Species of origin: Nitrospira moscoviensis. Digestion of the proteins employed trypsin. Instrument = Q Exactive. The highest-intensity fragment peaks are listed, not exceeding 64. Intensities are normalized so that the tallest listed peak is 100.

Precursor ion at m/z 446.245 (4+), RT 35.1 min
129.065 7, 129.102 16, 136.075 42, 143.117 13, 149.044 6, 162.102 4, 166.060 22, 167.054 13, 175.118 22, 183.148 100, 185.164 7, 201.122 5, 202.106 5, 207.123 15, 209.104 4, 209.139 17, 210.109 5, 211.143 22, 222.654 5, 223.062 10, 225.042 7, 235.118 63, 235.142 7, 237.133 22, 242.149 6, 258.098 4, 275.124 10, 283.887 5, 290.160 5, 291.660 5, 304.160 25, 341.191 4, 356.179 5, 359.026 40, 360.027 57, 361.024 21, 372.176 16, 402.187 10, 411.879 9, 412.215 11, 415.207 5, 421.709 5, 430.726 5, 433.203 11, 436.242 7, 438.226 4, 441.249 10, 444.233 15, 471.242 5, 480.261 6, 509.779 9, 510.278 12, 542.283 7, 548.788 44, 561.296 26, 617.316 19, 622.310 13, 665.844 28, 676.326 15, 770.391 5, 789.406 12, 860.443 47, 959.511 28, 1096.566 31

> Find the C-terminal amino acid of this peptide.
Residue: arginine (R).

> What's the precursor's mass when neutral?
Neutral mass = 4 × (m/z − 1.00728) = 1780.951 Da.

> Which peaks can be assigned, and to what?
ion	m/z
y1 +R	175.118
y2 +E	304.160
y3 +E	433.203
y4 +K	561.296
y5 +D	676.326
y6 +L	789.406
y7 +A	860.443
y7^2+	430.726
y8 +V	959.511
y8^2+	480.261
y9 +H	1096.566
y9^2+	548.788
y10^2+ +H	617.316
y10^3+	411.879
y11^2+ +P	665.844
y11^3+	444.233
b2 +AG	129.065
b3 +I	242.149
int PHH	372.176
int PHHV	471.242
int PHHVA	542.283
y10^3+ iso1	412.215

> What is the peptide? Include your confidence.
AGIPLPHHVALDKEER
Match confidence: 99%